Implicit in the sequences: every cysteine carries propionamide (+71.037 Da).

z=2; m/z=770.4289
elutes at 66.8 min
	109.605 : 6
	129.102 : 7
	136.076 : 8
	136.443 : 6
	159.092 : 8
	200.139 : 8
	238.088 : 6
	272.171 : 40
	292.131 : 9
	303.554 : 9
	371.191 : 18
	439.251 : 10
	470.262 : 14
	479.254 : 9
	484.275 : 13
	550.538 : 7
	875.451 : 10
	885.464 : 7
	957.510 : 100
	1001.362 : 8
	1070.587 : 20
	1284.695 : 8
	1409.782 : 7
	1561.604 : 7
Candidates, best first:
1) GVVN(deam)VLPGSGSLVGQR	fairly high
Monoisotopic mass: 1538.8417 Da
Precursor mass error: +1.0 ppm
Bond coverage: 4 of 15
Protein match: 10-formyltetrahydrofolate dehydrogenase (ALDH1L1, E1BMG9)
Location: 621-636
Precursor neutral mass: 1538.843 Da
Annotation: 129.10: a2; 371.19: b4; 470.26: b5; 479.25: y10^2+; 957.51: y10; 1070.59: y11; 1284.70: y13

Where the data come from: organism=Bos taurus. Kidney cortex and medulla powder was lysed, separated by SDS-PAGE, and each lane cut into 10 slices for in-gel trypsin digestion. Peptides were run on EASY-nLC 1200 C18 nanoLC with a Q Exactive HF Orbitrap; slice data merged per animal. Conditions of this sample: strain: German Holstein; material: kidney cortex and medulla; medium: total mixed ration, 15% crude protein. Proteins were subjected to digestion with trypsin. Acquisition was done on Q Exactive HF.